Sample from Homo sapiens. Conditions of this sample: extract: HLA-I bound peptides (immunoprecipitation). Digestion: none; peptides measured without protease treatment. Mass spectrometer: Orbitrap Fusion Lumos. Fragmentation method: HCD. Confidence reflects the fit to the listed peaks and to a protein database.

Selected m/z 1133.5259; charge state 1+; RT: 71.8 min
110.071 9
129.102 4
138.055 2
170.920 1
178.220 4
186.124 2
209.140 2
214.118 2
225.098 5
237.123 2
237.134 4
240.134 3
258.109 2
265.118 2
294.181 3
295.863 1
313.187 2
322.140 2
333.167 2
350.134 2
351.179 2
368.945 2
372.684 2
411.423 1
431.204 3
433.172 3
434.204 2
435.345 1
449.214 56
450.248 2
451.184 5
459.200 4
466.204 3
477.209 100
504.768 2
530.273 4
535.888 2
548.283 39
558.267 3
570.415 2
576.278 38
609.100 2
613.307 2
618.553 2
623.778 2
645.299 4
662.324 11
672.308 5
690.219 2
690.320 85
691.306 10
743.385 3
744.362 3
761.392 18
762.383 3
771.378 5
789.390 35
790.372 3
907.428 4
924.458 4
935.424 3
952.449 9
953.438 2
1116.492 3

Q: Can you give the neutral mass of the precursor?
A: First m/z − 1.00728, then × 1: 1132.519 Da.

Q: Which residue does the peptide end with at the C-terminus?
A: That is tyrosine (Y).

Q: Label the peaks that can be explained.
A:
- 477.209: b(4)
- 576.278: b(5)
- 690.320: b(6)
- 789.390: b(7)
- 952.449: b(8)
- 459.200: b(4)-H2O
- 672.308: b(6)-H2O
- 771.378: b(7)-H2O
- 935.424: b(8)-NH3
- 449.214: a(4)
- 548.283: a(5)
- 662.324: a(6)
- 761.392: a(7)
- 924.458: a(8)
- 1116.492: prec-NH3
- 186.124: int VN-CO
- 209.140: int HV-CO
- 214.118: int VN
- 237.134: int HV
- 313.187: int VNV
- 351.179: int HVN
- 450.248: int HVNV
- 466.204: int DHVN
- 110.071: imm(H)

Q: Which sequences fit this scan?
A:
  [Gln->pyro-Glu]-QLDHVNVYY: very strong

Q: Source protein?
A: Ras-associated and pleckstrin homology domains-containing protein 1 (RAPH1, Q70E73), residues 444 to 452.

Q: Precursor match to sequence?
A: A theoretical m/z of 1133.5262 puts the error at -0.3 ppm.